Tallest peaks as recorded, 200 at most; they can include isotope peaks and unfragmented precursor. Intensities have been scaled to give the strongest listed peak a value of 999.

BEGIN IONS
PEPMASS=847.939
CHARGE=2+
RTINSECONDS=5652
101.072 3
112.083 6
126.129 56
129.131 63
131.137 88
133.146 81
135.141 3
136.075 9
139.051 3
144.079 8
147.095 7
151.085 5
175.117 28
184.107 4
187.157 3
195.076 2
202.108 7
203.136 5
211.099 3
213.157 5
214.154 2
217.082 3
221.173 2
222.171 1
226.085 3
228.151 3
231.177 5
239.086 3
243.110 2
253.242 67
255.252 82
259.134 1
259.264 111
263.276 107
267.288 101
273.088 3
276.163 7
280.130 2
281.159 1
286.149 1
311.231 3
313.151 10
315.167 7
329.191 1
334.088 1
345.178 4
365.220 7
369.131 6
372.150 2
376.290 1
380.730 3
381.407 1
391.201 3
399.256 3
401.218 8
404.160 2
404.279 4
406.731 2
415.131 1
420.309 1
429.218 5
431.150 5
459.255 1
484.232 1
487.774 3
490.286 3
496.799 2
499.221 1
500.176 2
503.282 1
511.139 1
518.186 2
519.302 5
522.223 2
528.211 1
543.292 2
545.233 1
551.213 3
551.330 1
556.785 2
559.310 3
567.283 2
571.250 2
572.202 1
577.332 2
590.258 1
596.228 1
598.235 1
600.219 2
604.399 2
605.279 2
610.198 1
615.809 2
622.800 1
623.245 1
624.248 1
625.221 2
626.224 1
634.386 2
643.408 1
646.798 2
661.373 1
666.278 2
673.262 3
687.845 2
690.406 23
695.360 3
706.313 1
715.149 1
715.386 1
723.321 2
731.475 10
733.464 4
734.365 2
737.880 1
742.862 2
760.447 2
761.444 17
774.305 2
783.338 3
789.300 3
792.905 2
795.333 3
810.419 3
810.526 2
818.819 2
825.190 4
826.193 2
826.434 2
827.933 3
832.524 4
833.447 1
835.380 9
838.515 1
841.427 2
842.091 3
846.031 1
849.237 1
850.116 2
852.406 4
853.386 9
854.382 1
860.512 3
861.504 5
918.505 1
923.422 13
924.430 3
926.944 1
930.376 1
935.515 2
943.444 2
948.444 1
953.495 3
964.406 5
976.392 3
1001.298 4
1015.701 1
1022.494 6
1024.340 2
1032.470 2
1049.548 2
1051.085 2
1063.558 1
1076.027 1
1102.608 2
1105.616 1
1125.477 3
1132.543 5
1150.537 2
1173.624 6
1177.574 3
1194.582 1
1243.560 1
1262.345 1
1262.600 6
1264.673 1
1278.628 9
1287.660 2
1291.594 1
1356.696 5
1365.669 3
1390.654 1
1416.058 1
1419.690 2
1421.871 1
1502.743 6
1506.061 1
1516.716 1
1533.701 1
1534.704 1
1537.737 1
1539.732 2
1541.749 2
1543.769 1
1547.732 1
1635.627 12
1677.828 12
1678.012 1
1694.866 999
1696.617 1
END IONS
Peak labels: precursor = 1694.87, tag reporter = 131.14, tag reporter = 133.15, tag reporter = 129.13, tag reporter = 126.13, y1 = 175.12, b4 = 731.48, y7 = 835.38, y2 = 276.16, b8 = 1173.62, b11-H2O = 1502.74, y8 = 964.41, b2 = 519.30, b1 = 404.28, Q immonium = 101.07, b5 = 860.51, y3 = 391.20, b9-NH3 = 1287.66, b7 = 1102.61, b10 = 1419.69, a3 = 604.40, y11 = 1291.59, a1 = 376.29
Possible identities: {"(+304.21)-VDIVENQAMDTR": 0.60, "none of these": 0.40}
Probable second peptide in the scan: (+304.21)-NASLASSNNDLQVAEEQYQR, charge 3, m/z 847.76; its peaks: b4 = 690.41, b5 = 761.44, y7 = 923.42, b7 = 935.52, y8 = 1022.49, b8 = 1049.55, b10 = 1278.63

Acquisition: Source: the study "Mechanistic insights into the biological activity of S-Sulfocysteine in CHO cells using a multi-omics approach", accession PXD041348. The biological source of the sample is Cricetulus griseus. Experimental condition: run type: fraction series; strain: CHO-K1 GS; material: cells; extract: tryptic peptides, high pH reversed-phase fraction; fraction: fraction 1. Proteins were subjected to digestion with trypsin. Analysis was carried out on timsTOF Pro.